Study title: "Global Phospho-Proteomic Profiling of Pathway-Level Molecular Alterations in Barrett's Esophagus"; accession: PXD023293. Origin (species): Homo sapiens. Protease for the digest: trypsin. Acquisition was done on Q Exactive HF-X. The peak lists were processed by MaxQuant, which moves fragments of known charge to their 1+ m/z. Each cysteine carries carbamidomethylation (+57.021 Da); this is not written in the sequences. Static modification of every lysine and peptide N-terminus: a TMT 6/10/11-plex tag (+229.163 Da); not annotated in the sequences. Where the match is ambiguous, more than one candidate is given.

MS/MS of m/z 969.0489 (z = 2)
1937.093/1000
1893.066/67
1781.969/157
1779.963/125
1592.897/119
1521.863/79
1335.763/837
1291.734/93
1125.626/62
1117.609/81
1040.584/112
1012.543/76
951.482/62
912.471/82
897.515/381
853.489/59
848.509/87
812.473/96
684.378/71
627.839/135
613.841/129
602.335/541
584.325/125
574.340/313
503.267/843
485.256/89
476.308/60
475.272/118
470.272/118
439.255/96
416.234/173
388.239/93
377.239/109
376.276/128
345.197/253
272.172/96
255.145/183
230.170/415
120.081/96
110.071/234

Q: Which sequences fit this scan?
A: DASVPLIDVTNLPTPR (prob. 99%)

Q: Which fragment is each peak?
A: 230.170 -> tag ion; 255.145 -> y2-NH3; 272.172 -> y2; 345.197 -> b1; 388.239 -> a2; 416.234 -> b2; 439.255 -> PLID internal; 470.272 -> y4; 475.272 -> a3; 485.256 -> b3-H2O; 503.267 -> b3; 574.340 -> a4; 584.325 -> b4-H2O; 602.335 -> b4; 812.473 -> b6; 897.515 -> y8; 1012.543 -> y9; 1040.584 -> b8; 1125.626 -> y10; 1335.763 -> y12; 1521.863 -> y14; 1592.897 -> y15; 1937.093 -> p

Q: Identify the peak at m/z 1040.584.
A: m/z 1040.584 is labelled b8, which refers to the first 8 residues (DASVPLID), charge 1+.

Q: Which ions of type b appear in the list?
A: b1, b2, b3, b4, b6 and b8.

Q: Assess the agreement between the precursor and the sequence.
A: The error is 0.0 ppm relative to the theoretical m/z of 969.0489.

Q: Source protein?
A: Exocyst complex component 4 (EXOC4, Q96A65), residues 224 to 239.